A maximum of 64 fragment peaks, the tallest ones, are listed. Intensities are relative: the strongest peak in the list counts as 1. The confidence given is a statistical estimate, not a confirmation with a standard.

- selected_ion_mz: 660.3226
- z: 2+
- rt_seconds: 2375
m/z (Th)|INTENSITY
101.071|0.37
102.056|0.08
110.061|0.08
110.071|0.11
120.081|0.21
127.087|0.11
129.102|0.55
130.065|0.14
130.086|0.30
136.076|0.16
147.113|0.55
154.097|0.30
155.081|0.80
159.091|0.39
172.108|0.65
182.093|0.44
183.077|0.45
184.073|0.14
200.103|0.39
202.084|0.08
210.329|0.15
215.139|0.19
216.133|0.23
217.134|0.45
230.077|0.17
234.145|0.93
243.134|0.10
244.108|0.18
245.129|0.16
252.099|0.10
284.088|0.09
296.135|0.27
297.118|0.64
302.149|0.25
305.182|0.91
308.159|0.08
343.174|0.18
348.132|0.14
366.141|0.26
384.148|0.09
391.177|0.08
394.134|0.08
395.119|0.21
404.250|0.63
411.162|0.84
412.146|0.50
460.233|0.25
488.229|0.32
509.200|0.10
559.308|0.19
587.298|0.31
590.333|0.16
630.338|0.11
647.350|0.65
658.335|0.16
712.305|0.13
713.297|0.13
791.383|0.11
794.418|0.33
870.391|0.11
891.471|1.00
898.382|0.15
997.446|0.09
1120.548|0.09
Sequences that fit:
1. QANDPFGWVASK, secure, 99%
Monoisotopic mass: 1318.6306 Da | Cleavages seen: 9 of 11 | Protein match: Caleosin (LOC123430522, A0A8I6XFH1) | Order not shown by the fragments: Q1-A2, N3-D4
Explained peaks: 147.113 y_1, 234.145 y_2, 305.182 y_3, 404.250 y_4, 590.333 y_5, 647.350 y_6, 794.418 y_7, 891.471 y_8, 1120.548 y_10, 200.103 b_2, 129.102 y_1-H2O, 130.086 y_1-NH3, 216.133 y_2-H2O, 182.093 b_2-H2O, 183.077 b_2-NH3, 296.135 b_3-H2O, 297.118 b_3-NH3, 411.162 b_4-H2O, 412.146 b_4-NH3, 509.200 b_5-NH3, 712.305 b_7-H2O, 898.382 b_8-H2O, 997.446 b_9-H2O, 101.071 a_1, 172.108 a_2, 202.084 int. ND-CO, 217.134 int. PF-CO, 230.077 int. ND, 244.108 int. GW, 245.129 int. PF, 302.149 int. PFG, 343.174 int. GWV, 391.177 int. FGW, 488.229 int. PFGW, 587.298 int. PFGWV, 658.335 int. PFGWVA, 120.081 imm F, 159.091 imm W

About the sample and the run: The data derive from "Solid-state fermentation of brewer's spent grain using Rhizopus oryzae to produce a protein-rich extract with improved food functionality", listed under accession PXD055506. Species listed for the study: Hordeum vulgare and Rhizopus arrhizus. The sample: treatment: solid-state fermentation with Rhizopus oryzae. Digestion: trypsin. Precursors were fragmented using HCD; instrument: Q Exactive HF.